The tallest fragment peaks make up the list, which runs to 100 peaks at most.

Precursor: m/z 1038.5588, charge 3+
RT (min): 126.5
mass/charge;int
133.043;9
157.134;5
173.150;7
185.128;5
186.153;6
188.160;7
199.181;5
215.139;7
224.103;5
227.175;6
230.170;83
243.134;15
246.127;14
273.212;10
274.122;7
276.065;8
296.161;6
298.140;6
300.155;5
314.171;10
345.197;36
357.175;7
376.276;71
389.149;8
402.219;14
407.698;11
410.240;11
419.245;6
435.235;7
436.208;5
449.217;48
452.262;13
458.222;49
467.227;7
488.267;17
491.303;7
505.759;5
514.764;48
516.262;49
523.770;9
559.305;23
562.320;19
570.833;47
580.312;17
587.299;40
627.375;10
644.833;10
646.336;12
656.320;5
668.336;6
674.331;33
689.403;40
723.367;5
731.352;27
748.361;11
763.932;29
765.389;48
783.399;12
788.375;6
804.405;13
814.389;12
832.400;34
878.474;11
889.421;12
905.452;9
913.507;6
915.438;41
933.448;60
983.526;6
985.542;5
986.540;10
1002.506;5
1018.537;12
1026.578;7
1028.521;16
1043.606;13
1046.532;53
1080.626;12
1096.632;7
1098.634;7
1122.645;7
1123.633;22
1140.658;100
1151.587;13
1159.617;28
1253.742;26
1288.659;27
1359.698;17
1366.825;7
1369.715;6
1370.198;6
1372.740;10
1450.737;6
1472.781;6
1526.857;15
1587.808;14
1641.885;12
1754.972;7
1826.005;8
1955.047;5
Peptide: (+229.16)-DGNASGTTLLEALDC(+57.02)ILPPTRPTDK(+229.16) (prob. 99%)
Molecular formula: C128[13C]8H227N33[15N]2O45S
Monoisotopic mass: 3112.6480 Da
Precursor error: +2.1 ppm
Backbone bonds with an ion: 21 of 24
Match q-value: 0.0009
Observed mass: 3112.655 Da
Residues the ladder does not order: P19-R21, P22-T23
Peak annotations: {"133.043": "imm(C(cam))", "157.134": "int. AL-CO", "185.128": "int. AL", "199.181": "int. LL-CO", "215.139": "int. TL", "227.175": "int. LL", "230.170": "tag ion", "243.134": "int. LE", "246.127": "int. C(+57.02)I-CO", "274.122": "int. C(+57.02)I", "276.065": "int. DC(+57.02)", "296.161": "int. PPT", "300.155": "int. ALD", "314.171": "int. LEA", "345.197": "b1+", "376.276": "y1+", "389.149": "int. LDC(+57.02)", "402.219": "b2+", "452.262": "int. PPTR", "488.267": "a3+", "491.303": "y2+", "516.262": "b3+", "559.305": "a4+", "562.320": "y8-NH3++", "570.833": "y8++", "587.299": "b4+", "627.375": "y9++", "646.336": "a5+", "656.320": "b5-H2O+", "668.336": "int. PTRPTD", "674.331": "b5+", "689.403": "y4+", "731.352": "b6+", "763.932": "y11++", "804.405": "a7+", "814.389": "b7-H2O+", "832.400": "b7+", "905.452": "a8+", "913.507": "y14++", "915.438": "b8-H2O+", "933.448": "b8+", "1018.537": "a9+", "1026.578": "y7-NH3+", "1028.521": "b9-H2O+", "1043.606": "y7+", "1046.532": "b9+", "1122.645": "y8-H2O+", "1123.633": "y8-NH3+", "1140.658": "y8+", "1159.617": "b10+", "1253.742": "y9+", "1288.659": "b11+", "1359.698": "b12+", "1366.825": "y10+", "1472.781": "b13+", "1526.857": "y11+", "1587.808": "b14+", "1641.885": "y12+", "1754.972": "y13+", "1826.005": "y14+", "1955.047": "y15+"}

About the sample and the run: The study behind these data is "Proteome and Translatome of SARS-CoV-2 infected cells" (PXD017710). organism=Homo sapiens. The digest was prepared with trypsin. The instrument in this experiment was Q Exactive HF; ions were fragmented by HCD.